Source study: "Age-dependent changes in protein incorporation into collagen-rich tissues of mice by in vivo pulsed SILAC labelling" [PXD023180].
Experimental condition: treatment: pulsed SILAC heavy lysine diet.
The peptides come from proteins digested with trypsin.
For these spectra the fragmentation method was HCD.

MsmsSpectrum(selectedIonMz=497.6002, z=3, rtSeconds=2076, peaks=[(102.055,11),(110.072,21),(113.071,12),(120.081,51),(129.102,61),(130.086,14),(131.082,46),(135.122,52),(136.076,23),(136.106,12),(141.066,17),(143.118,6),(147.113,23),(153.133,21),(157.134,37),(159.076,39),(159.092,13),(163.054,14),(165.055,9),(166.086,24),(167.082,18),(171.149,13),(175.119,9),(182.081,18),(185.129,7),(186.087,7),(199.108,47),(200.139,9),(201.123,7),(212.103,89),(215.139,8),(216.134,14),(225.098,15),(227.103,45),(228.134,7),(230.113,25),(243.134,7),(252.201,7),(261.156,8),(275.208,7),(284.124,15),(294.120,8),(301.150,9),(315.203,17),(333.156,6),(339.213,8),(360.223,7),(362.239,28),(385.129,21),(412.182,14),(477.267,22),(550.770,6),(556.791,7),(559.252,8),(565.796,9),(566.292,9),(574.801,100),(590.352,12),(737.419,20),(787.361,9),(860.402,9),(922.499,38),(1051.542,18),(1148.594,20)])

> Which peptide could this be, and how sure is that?
ASAIPEGQFIDSKK
P(correct): 0.99

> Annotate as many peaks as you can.
y1 at 147.11 | y2 at 275.21 | y3 at 362.24 | y4 at 477.27 | y5 at 590.35 | y6 at 737.42 | y8 at 922.50 | y9 at 1051.54 | y10 at 1148.59 | y10²⁺ at 574.80 | b2 at 159.08 | b3 at 230.11 | y1-H2O at 129.10 | y1-NH3 at 130.09 | y10-H2O²⁺ at 565.80 | y10-NH3²⁺ at 566.29 | b2-H2O at 141.07 | b3-H2O at 212.10 | a2 at 131.08 | AI-CO internal at 157.13 | AI internal at 185.13 | GQ internal at 186.09 | PE-CO internal at 199.11 | SK internal at 216.13 | PE internal at 227.10 | PEG internal at 284.12 | GQF internal at 333.16 | PEGQ internal at 412.18 | PEGQF internal at 559.25 | imm. E at 102.06 | imm. F at 120.08

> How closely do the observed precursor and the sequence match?
With a calculated m/z of 497.5998, the error comes to +0.7 ppm.

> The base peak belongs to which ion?
The peak at m/z 574.801 comes from y10²⁺, that is, the last 10 residues (PEGQFIDSKK), charge 2+.

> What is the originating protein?
Myosin-3 (Myh3, P13541), residues 728 to 741 (shared; other genes: 3).